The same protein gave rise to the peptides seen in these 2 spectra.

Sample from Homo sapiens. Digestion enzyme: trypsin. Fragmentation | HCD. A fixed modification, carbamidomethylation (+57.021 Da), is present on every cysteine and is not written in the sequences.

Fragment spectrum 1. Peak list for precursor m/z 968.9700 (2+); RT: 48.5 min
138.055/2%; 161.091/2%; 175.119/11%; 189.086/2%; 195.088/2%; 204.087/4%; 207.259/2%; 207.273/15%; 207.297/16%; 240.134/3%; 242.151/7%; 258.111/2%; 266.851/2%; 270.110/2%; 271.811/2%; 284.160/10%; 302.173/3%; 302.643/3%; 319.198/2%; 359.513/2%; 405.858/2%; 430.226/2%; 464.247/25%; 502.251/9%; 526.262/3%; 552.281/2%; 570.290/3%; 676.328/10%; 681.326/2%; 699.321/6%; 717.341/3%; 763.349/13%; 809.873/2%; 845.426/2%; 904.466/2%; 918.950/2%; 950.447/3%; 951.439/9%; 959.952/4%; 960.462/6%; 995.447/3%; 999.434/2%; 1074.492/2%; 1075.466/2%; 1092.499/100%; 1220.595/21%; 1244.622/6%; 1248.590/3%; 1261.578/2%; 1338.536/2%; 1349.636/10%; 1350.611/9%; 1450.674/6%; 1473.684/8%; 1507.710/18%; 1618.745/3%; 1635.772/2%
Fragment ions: 175.119: y1+ +R | 464.247: y4+ +TST | 676.328: y6+ +PD | 763.349: y7+ +S | 995.447: y9+ +TM | 1092.499: y10+ +P | 1220.595: y11+ +K | 1349.636: y12+ +E | 1450.674: y13+ +T | 1507.710: y14+ +G | 1635.772: y15+ +Q | 189.086: b2+ +TS | 302.173: b3+ +I | 430.226: b4+ +Q | 717.341: b7+ +GTE | 845.426: b8+ +K | 1473.684: b14+ | 1074.492: y10-H2O+ | 1075.466: y10-NH3+ | 1618.745: y15-NH3+ | 809.873: y15-NH3++ | 284.160: b3-H2O+ | 570.290: b6-H2O+ | 699.321: b7-H2O+ | 161.091: a2+ | 959.952: precursor-H2O++ | 960.462: precursor-NH3++ | 242.151: int(IQ)
Peptide candidates: {"TSIQGTEKPTMSPDTSTR": "99%"}

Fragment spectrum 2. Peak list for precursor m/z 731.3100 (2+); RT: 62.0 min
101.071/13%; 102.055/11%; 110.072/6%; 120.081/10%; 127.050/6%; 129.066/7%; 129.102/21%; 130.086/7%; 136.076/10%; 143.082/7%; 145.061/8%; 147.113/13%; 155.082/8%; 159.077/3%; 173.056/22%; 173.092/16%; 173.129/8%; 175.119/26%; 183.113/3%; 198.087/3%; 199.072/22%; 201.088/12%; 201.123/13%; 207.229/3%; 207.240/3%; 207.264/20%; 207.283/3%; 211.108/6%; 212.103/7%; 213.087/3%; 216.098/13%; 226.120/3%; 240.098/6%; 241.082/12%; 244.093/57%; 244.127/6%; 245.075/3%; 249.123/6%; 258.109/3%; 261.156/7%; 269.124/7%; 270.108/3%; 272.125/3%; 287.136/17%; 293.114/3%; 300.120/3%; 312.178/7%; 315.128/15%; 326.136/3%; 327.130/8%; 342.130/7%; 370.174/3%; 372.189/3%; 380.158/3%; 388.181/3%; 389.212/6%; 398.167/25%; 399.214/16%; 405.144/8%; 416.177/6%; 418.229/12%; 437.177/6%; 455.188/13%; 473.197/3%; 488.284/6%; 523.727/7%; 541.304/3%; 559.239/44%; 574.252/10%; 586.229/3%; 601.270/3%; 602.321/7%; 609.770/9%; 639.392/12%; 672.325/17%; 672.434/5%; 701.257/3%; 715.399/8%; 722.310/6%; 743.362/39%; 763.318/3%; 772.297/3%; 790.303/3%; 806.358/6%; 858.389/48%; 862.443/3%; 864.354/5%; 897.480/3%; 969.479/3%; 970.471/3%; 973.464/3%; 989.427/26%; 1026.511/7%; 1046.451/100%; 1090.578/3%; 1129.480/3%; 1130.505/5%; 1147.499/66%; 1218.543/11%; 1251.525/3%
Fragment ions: 175.119: y1+ +R | 312.178: y2+ +H | 399.214: y3+ +S | 559.239: y4+ +C | 672.325: y5+ +I | 743.362: y6+ +A | 858.389: y7+ +D | 989.427: y8+ +M | 1046.451: y9+ +G | 523.727: y9++ | 1147.499: y10+ +T | 574.252: y10++ | 1218.543: y11+ +A | 609.770: y11++ | 173.056: b2+ +N(deam)G | 244.093: b3+ +A | 315.128: b4+ +A | 416.177: b5+ +T | 473.197: b6+ +G | 790.303: b9+ +MDA | 1129.480: y10-H2O+ | 398.167: b5-H2O+ | 455.188: b6-H2O+ | 586.229: b7-H2O+ | 701.257: b8-H2O+ | 772.297: b9-H2O+ | 145.061: a2+ | 216.098: a3+ | 287.136: a4+ | 388.181: a5+ | 722.310: precursor-H2O++ | 101.071: int(GA-CO) | 129.066: int(GA) | 143.082: int(AA) | 155.082: int(AT-H2O) | 159.077: int(TG) | 173.092: int(AT) | 405.144: int(TGMD) | 110.072: imm H
Peptide candidates: {"N(deam)GAATGMDAICSHR": "99%"}

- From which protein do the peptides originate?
  Mucin-16 (MUC16, Q8WXI7).